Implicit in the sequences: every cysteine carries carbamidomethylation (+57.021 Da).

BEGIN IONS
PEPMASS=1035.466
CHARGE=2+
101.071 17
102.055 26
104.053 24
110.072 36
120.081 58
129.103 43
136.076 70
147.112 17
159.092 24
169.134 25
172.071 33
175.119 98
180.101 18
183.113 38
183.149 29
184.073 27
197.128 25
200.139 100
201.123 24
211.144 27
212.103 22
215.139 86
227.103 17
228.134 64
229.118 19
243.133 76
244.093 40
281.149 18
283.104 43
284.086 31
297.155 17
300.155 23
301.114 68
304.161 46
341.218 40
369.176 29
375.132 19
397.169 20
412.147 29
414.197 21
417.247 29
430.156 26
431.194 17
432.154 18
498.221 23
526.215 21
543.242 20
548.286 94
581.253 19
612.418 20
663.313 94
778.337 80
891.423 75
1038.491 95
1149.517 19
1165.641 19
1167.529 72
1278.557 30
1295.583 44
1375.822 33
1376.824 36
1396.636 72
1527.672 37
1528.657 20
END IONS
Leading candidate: LEGNEMTQEFIDDMIER - 0.99
Modified residues: none
Formula: C86H136N22O33S2
Monoisotopic mass: 2068.9082 Da
Backbone bonds with an ion: 15 of 16
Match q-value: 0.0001
Protein: Serine/threonine-protein phosphatase (ppt-1, Q1K4R9)
Taxon: Neurospora crassa
Observed mass: 2068.917 Da
Order not fixed by the main ion series: L1-E2
Identified fragments: 101.07 (Q immonium); 102.06 (E immonium); 104.05 (M immonium); 120.08 (F immonium); 172.07 (int(GN)); 175.12 (y1); 201.12 (int(ID-CO)); 215.14 (a2); 229.12 (int(ID)); 243.13 (b2); 244.09 (int(NE)); 283.10 (int(EGN-H2O)); 300.16 (b3); 301.11 (int(EGN)); 304.16 (y2); 375.13 (int(NEM)); 397.17 (b4-NH3); 414.20 (b4); 417.25 (y3); 430.16 (int(EGNE)); 432.15 (int(GNEM)); 526.22 (b5-NH3); 543.24 (b5); 548.29 (y4); 663.31 (y5); 778.34 (y6); 891.42 (y7); 1038.49 (y8); 1149.52 (y9-H2O); 1167.53 (y9); 1278.56 (y10-NH3); 1295.58 (y10); 1396.64 (y11); 1527.67 (y12)

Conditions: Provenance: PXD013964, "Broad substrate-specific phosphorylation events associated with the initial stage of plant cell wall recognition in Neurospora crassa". Biological source: Neurospora crassa. Conditions of this sample: strain: FGSC 2489; genotype: wild type; medium: Vogel's salts, pre-grown on 2% sucrose; treatment: glucomannodextrins; dose: 2 mM; time: 2 minute. Proteins were subjected to digestion with trypsin. The measurements were made on Q Exactive.